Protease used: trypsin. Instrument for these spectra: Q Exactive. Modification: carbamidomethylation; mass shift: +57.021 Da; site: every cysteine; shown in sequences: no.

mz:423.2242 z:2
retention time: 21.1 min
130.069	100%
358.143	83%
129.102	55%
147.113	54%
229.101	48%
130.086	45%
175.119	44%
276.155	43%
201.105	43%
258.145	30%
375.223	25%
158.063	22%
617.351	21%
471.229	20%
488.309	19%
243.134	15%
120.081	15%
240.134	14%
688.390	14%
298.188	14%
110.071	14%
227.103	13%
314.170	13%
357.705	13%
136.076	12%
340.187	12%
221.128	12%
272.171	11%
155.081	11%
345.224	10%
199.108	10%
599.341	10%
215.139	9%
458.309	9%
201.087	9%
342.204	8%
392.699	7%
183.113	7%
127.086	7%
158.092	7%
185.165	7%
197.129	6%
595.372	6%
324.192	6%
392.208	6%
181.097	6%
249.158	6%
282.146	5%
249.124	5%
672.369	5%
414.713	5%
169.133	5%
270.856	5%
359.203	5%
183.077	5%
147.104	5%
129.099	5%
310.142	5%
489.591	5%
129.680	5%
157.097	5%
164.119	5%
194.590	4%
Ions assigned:
147.113	y1 +K
276.155	y2 +E
375.223	y3 +V
488.309	y4 +I
617.351	y5 +E
688.390	y6 +A
158.063	b1 +(+26)-M
229.101	b2 +A
358.143	b3 +E
471.229	b4 +I
129.102	y1-H2O
130.086	y1-NH3
258.145	y2-H2O
599.341	y5-H2O
130.069	a1
201.105	a2
414.713	parent-NH3++
183.077	internal AE-H2O
201.087	internal AE
215.139	internal EI-CO
243.134	internal EI
314.170	internal AEI
324.192	internal EIV-H2O
342.204	internal EIV
Call: (+26)-MAEIVEK (90%)
Modified residues: an acetaldehyde adduct on the N-terminus
Bonds covered: 6 of 6
Neutral mass: 844.434 Da
Residues the ladder does not order: none